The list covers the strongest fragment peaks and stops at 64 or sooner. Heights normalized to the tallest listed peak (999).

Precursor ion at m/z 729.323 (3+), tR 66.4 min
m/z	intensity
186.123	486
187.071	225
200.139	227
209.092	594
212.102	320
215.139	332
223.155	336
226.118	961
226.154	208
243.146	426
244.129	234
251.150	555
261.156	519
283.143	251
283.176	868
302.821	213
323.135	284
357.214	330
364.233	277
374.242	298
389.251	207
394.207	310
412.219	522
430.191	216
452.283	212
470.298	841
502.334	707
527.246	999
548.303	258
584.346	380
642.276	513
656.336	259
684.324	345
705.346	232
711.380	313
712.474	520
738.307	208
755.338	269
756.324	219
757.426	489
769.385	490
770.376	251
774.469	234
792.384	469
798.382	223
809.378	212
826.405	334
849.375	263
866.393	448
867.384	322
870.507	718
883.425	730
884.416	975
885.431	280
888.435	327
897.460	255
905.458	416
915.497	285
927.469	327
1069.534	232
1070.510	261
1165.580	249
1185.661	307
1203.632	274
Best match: DAVNDDDFEPYLSSQTNQK (very likely)
Modified residues: none | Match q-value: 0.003 | Protein: Isoform 3 of YTH domain-containing family protein 3 (Ythdf3, Q8BYK6-3) | Measured neutral mass: 2184.947 Da | Order not fixed by the main ion series: D1-A2, V3-E9, P10-Y11, S14-K19
Matched peaks:
mz,ion
792.384,y7+
905.458,y8+
888.435,y8-NH3+
1165.580,y10+
705.346,y6+
187.071,b2+

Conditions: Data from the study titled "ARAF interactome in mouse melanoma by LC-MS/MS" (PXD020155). The sample was obtained from Mus musculus. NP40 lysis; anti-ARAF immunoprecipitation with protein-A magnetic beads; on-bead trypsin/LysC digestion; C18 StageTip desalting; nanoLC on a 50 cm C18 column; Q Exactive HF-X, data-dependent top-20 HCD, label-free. Recorded for this sample: strain: NRAS-mutated mouse melanoma cells; material: cultured melanoma cells; medium: HAM F-12 with 10% fetal bovine serum; extract: anti-ARAF immunoprecipitation, on-bead tryptic digest. Proteolytic enzyme: trypsin. Note that the data were acquired on Q Exactive HF-X with HCD fragmentation.